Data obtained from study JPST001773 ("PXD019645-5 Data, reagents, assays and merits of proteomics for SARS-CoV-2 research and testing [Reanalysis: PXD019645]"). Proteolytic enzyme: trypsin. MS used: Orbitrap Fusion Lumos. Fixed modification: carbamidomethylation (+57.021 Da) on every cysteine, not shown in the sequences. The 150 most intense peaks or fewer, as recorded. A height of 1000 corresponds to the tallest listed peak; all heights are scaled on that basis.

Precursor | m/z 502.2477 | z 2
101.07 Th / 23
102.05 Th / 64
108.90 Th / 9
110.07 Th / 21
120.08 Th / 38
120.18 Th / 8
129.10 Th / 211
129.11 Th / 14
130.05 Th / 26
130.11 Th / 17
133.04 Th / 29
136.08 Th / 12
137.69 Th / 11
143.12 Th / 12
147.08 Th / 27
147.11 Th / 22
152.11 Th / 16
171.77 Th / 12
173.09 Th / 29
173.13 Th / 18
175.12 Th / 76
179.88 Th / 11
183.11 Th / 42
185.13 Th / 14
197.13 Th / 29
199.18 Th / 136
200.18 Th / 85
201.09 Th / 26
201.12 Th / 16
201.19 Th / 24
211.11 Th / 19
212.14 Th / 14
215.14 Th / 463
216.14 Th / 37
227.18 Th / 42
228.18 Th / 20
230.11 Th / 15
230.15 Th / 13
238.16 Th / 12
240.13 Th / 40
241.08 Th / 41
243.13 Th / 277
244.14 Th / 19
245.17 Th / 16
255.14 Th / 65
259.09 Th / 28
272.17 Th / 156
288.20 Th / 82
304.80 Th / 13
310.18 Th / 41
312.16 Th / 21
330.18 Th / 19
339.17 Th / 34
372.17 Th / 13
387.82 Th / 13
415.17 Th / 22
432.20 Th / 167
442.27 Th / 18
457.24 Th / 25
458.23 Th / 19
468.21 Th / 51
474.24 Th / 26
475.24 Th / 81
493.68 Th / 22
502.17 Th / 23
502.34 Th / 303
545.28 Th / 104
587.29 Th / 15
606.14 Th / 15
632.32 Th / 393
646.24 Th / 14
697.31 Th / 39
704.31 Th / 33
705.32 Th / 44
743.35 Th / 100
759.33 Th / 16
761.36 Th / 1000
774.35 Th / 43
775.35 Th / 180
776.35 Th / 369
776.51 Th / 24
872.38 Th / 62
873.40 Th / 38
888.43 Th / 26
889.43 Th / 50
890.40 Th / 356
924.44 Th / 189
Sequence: LEESLCPR
Probability: 0.99
Close rivals: none
PTMs: only the fixed ones
Chemical formula: C41H70N12O15S
Calculated mass: 1002.4804 Da
Precursor error: +0.4 ppm
Intensity explained: 55%
Backbone bonds with an ion: 7 of 7
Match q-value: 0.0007
Neutral mass: 1002.481 Da
Annotation:
imm(E)	102.05
imm(R)	129.11
imm(C(cam))	133.04
SL-CO internal	173.13
y1	175.12
SL-H2O internal	183.11
SL internal	201.12
a2	215.14
a2+i	216.14
EE-H2O internal	241.08
b2	243.13
b2+i	244.14
y2-NH3	255.14
EE internal	259.09
y2	272.17
b3	372.17
y3-NH3	415.17
y3	432.20
y4	545.28
y5	632.32
y6-H2O	743.35
y6	761.36
y7-H2O	872.38
y7	890.40